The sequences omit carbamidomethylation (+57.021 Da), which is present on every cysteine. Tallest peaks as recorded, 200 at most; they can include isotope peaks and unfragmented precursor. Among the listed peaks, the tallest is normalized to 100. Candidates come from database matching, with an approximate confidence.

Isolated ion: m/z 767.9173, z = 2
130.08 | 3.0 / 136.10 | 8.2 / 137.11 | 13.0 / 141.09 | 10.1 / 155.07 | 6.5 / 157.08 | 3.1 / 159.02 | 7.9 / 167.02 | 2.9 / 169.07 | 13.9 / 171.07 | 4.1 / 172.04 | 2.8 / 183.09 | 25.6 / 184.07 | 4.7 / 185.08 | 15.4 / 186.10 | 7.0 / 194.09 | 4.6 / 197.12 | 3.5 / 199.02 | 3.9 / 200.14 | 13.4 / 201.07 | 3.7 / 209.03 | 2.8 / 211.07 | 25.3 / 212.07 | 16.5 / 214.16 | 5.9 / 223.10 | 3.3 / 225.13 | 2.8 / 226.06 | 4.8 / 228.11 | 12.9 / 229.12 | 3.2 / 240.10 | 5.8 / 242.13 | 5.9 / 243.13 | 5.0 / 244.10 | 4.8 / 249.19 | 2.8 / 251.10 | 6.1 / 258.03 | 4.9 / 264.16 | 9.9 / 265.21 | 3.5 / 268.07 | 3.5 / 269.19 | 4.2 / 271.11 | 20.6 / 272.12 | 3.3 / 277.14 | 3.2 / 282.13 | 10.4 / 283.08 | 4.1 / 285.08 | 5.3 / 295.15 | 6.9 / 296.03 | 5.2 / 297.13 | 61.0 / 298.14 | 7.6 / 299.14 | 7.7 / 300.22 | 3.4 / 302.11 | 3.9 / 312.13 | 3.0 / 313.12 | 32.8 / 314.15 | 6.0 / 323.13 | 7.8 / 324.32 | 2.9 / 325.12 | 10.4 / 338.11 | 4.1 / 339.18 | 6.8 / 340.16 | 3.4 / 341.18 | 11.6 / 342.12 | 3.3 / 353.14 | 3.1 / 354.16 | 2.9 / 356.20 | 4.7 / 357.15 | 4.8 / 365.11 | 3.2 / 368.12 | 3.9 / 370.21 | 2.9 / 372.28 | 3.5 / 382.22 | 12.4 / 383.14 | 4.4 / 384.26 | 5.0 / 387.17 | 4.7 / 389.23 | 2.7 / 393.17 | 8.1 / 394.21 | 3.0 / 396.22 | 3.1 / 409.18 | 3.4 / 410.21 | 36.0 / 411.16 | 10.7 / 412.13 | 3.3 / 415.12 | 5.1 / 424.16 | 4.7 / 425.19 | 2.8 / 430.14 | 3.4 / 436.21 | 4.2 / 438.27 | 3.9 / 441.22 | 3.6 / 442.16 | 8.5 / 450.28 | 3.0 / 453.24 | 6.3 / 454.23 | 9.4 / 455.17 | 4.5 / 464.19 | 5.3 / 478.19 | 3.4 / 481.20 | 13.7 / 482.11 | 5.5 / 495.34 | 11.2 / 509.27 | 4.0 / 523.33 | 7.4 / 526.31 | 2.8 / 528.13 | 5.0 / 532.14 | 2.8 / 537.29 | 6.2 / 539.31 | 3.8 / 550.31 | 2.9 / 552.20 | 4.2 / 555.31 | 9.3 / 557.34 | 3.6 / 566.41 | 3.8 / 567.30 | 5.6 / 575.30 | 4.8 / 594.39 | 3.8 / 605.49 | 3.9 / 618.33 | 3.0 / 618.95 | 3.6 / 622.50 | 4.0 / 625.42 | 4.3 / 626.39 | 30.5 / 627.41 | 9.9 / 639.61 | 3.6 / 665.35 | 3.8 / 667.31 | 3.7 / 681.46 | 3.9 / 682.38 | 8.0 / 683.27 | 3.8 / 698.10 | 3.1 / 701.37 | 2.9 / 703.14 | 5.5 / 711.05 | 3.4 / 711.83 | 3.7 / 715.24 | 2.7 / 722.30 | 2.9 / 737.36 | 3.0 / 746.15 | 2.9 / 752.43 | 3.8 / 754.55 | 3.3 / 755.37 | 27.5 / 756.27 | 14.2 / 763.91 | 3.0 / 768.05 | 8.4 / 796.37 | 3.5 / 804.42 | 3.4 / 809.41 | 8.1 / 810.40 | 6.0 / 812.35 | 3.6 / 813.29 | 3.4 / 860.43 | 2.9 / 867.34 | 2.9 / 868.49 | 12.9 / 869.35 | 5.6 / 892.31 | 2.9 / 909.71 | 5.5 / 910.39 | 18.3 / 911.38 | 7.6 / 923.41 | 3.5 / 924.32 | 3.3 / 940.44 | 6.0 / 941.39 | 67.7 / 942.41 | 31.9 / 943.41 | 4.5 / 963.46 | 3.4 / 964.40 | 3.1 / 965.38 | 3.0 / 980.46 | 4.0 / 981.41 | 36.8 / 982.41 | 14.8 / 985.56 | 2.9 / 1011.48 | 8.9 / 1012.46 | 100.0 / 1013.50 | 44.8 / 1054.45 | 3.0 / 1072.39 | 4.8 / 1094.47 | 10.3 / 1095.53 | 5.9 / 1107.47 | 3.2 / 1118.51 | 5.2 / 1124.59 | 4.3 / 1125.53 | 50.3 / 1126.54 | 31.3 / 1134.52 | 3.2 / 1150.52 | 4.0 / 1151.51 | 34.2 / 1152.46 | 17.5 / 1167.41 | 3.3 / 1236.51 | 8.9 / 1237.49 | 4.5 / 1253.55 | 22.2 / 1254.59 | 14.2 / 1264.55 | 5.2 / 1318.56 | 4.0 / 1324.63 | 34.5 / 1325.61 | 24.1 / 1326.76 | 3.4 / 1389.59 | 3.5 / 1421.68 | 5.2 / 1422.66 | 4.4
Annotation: 185.08: y1 +R[Label:13C(6)15N(4)], 313.12: y2 +Q, 442.16: y3 +E, 555.31: y4 +L, 626.39: y5 +A, 755.37: y6 +E, 941.39: y7 +W, 1012.46: y8 +A, 1125.53: y9 +L, 1253.55: y10 +Q, 1324.63: y11 +A, 1421.68: y12 +P, 211.07: b2 +LP, 282.13: b3 +A, 410.21: b4 +Q, 523.33: b5 +L, 594.39: b6 +A, 980.46: b9 +WEA, 167.02: y1-H2O, 295.15: y2-H2O, 424.16: y3-H2O, 537.29: y4-H2O, 737.36: y6-H2O, 923.41: y7-H2O, 1236.51: y10-NH3, 264.16: b3-H2O, 393.17: b4-NH3, 963.46: b9-NH3, 183.09: a2, 382.22: a4, 495.34: a5, 159.02: immonium W, 394.21: b4-NH3 isotope, 411.16: b4 isotope, 756.27: y6 isotope, 942.41: y7 isotope, 1013.50: y8 isotope, 1126.54: y9 isotope, 1237.49: y10-NH3 isotope, 1254.59: y10 isotope, 1325.61: y11 isotope, 1422.66: y12 isotope
Interpretation: LPAQLAWEALEQR[Label:13C(6)15N(4)] (0.99)
Modifications: a heavy SILAC label on R13
Monoisotopic mass: 1533.8179 Da
Precursor error: +1.4 ppm
Explained intensity: 45%
Bond coverage: 12 of 12
From protein: Protein unc-13 homolog D (UNC13D, Q70J99)
Position in protein: 715-727
Taxon: Homo sapiens
Precursor neutral mass: 1533.820 Da
Stretches of unproven order: none

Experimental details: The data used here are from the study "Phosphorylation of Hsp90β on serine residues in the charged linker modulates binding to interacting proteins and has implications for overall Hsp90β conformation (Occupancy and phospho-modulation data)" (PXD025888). Sampled organism(s): Homo sapiens. Acquisition instrument: Orbitrap Fusion. Low-resolution MS/MS; allow 0.5 m/z on fragment masses.